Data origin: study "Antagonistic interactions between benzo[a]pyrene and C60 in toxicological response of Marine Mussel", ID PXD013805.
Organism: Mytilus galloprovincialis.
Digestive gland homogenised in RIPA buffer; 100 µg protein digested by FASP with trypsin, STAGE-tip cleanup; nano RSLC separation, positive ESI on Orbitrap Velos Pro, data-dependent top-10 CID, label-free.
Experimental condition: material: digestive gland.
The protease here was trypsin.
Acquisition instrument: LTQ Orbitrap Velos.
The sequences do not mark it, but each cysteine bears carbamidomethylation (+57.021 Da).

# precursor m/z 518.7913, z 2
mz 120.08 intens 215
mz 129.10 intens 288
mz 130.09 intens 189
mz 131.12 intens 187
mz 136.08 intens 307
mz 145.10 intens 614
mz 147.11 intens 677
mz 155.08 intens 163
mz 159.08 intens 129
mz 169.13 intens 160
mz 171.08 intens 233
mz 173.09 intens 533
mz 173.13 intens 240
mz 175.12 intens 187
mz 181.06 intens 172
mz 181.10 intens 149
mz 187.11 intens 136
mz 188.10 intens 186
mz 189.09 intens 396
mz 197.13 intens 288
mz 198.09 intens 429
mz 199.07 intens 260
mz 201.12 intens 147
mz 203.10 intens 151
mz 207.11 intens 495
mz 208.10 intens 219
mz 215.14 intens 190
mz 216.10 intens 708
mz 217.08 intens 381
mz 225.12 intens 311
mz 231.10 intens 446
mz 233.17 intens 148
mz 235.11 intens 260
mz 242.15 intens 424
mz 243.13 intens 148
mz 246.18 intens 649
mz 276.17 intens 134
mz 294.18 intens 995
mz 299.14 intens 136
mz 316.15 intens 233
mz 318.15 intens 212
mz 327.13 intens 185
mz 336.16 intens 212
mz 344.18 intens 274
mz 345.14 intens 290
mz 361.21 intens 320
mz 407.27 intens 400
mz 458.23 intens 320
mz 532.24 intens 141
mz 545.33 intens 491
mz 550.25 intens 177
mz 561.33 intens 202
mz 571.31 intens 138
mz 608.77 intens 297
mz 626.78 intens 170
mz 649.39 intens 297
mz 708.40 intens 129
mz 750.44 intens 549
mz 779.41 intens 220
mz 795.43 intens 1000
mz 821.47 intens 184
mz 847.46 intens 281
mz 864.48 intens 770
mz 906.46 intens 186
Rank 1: LQSFTVDVK, probability 99%
Mods: none; Calculated mass: 1035.5601 Da; Precursor mass error: +7.7 ppm; Share of listed intensity explained: 28%; Precursor neutral mass: 1035.568 Da; Residues whose order the peaks leave open: L1-Q2, T5-V6
Explained peaks: y7 = 795.43, y1 = 147.11, y2 = 246.18, b2 = 242.15, y3 = 361.21, b2-NH3 = 225.12, y1-H2O = 129.10, y3-NH3 = 344.18, int TVD = 316.15, imm F = 120.08, int SFT-H2O = 318.15, int SFT = 336.16, y5 = 561.33, y1-NH3 = 130.09, y8-NH3 = 906.46, y6 = 708.40